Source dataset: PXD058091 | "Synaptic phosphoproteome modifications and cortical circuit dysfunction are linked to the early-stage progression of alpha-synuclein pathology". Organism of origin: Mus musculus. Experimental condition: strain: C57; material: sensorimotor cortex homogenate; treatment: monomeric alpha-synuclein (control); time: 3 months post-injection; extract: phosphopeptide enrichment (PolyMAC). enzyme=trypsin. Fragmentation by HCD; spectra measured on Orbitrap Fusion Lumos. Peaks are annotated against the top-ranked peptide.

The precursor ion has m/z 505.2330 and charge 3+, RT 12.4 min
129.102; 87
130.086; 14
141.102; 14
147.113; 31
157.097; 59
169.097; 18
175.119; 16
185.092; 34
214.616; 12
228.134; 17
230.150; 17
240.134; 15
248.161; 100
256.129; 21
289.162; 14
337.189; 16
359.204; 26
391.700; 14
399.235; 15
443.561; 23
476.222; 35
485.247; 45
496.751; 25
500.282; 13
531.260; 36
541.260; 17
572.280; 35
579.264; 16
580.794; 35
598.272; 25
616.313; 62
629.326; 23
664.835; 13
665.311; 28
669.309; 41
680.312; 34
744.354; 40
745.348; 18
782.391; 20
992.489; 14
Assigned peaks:
ion	m/z
y1 +K	147.113
y2 +T	248.161
y5 +SED	579.264
y6 +T	680.312
y9 +PSK	992.489
y9 2+	496.751
y12 2+ +AVS(+79.97)	665.311
y13 3+ +P	476.222
b2 +SP	185.092
b3 +A	256.129
y1-H2O	129.102
y1-NH3	130.086
y2-H2O	230.150
y10-H3PO4 2+	531.260
y11-H3PO4 2+	580.794
y12-H3PO4 2+	616.313
y13-H3PO4 2+	664.835
b4-H2O	337.189
a2	157.097
a3	228.134
internal PA-CO	141.102
internal PA	169.097
Proposed peptide: SPAVS(+79.97)PSKTSEDTK [99%]
PTMs: phosphorylation on S5
Calculated monoisotopic mass: 1512.6709 Da
Precursor mass error: +4.1 ppm
Share of listed intensity explained: 64%
Cleavages seen: 8 of 13
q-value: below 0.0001
From protein: Beta-adducin (Add2, Q9QYB8)
Measured neutral mass: 1512.677 Da
Residues whose order the peaks leave open: V4-S5, P6-K8, S10-D12